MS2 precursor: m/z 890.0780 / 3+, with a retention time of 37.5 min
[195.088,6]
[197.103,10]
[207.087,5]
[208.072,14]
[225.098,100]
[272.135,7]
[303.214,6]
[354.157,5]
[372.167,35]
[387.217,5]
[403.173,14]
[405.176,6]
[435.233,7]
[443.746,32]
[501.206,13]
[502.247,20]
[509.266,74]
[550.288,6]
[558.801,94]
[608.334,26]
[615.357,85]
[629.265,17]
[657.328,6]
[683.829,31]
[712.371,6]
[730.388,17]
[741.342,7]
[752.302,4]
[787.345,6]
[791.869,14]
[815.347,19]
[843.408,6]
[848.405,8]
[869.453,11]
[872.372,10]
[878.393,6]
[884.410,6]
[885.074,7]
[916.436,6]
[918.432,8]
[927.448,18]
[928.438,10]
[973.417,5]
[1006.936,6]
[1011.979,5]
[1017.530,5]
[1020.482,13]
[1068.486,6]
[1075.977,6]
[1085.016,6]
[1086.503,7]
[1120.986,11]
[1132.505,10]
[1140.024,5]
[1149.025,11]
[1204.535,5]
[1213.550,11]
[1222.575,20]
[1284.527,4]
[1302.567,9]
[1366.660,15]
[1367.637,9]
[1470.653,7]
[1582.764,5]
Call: SHFEQWGTLTDC[Trioxidation]VVMRDPNTKR - 90%
Mods: trioxidation on C12; Formula: C112H174N34O38S2; Calculated monoisotopic mass: 2667.2170 Da; Mass error: -1.8 ppm; Explained intensity: 86%; Cleavages seen: 18 of 21; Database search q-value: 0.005; Precursor neutral mass: 2667.212 Da; Residues the ladder does not order: S1-H2, N19-T20, K21-R22
Assigned peaks:
mz,ion
197.103,a2+
207.087,b2-H2O+
225.098,b2+
272.135,int RD
303.214,y2+
354.157,b3-H2O+
372.167,b3+
387.217,int VMR
403.173,int MRD
405.176,int FEQ
435.233,y7-NH3++
443.746,y7++
501.206,b4+
502.247,int VMRD
509.266,y8++
550.288,y9-NH3++
558.801,y9++
608.334,y10++
615.357,y5+
629.265,b5+
683.829,y11++
712.371,y6-H2O+
730.388,y6+
741.342,y12++
791.869,y13++
815.347,b6+
848.405,y14++
869.453,y7-NH3+
872.372,b7+
884.410,precursor-NH3+++
918.432,y16-H2O++
927.448,y16++
973.417,b8+
1011.979,y17-NH3++
1017.530,y8+
1020.482,y17++
1068.486,b9-H2O+
1075.977,b18++
1086.503,b9+
1140.024,y19-H2O++
1149.025,y19++
1213.550,y20-H2O++
1222.575,y20++
1302.567,b11+
1366.660,y11+

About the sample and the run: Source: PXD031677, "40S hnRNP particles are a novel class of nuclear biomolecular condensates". Derived from Homo sapiens. Proteolytic enzyme: trypsin.